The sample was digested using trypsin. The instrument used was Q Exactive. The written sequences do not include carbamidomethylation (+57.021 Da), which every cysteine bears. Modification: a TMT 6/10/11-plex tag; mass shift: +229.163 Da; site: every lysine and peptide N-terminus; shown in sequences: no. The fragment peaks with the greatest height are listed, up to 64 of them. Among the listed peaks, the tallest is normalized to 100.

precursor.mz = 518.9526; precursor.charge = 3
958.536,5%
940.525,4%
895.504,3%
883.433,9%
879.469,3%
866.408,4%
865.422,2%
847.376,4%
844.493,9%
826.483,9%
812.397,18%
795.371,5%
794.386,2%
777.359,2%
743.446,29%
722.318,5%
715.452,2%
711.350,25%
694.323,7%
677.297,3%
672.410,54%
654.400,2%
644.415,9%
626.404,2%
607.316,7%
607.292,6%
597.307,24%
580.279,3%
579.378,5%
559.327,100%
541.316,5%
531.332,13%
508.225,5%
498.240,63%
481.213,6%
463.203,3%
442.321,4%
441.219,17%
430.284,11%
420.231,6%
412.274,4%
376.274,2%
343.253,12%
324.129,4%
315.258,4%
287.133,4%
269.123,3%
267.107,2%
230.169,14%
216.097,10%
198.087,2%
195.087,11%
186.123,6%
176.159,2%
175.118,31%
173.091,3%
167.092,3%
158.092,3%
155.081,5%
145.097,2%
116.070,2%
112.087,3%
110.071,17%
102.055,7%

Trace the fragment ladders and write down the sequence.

The neutral mass calculated from the precursor m/z 518.9526 and charge 3+ is 1553.836 Da.

Starting from water plus a proton (19.018), the y series reads from the C-terminus:
y1 175.118: +156.100 = R
y3 441.219: +266.101 = a gap (could be E + H, in either order)
y4 498.240: +57.021 = G
y5 597.307: +99.067 = V
y6 711.350: +114.043 = N
y7 812.397: +101.047 = T
y8 883.433: +71.036 = A
From the final y ion to the full peptide (MH+): 671.41 = a gap that this step does not resolve

b series, N-terminal end first, starting from the mass of a proton (1.007):
b1 343.253: +342.246 = L/I with the terminal +229.16
b2 430.284: +87.031 = S
b3 559.327: +129.043 = E
b4 672.410: +113.083 = L/I
b5 743.446: +71.036 = A
b6 844.493: +101.047 = T
b7 958.536: +114.043 = N

Partial sequence: LSELATNVG[266.101 Da]R. Any L could be I.

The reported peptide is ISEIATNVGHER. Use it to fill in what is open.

266.101 Da is HE, whose residues add up to 266.102.
The whole peptide comes to 1553.836 Da, against 1553.836 measured.

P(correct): 0.99
Peak identities:
b3 559.327
y4 498.240
b4 672.410
y1 175.118
b5 743.446
y6 711.350
y5 597.307
y7 812.397
y3 441.219
immonium H 110.071
intact tag 230.169
a3 531.332
b1 343.253
b2 430.284
int. GH 195.087
int. TN 216.097
y8 883.433
b6-H2O 826.483
b6 844.493
a4 644.415
y6-NH3 694.323
immonium E 102.055
y4-NH3 481.213
b7 958.536
b3-H2O 541.316
y7-NH3 795.371
int. AT-H2O 155.081
a1 315.258
int. GHE 324.129
y8-NH3 866.408
b2-H2O 412.274
b7-H2O 940.525
y2-NH3 287.133
int. AT 173.091
int. GH-CO 167.092
y1-NH3 158.092
immonium R-NH3 112.087
y5-NH3 580.279
int. TN-H2O 198.087
int. AT-CO 145.097
y7-H2O 794.386
y8-H2O 865.422
a5 715.452
int. HE 267.107
b4-H2O 654.400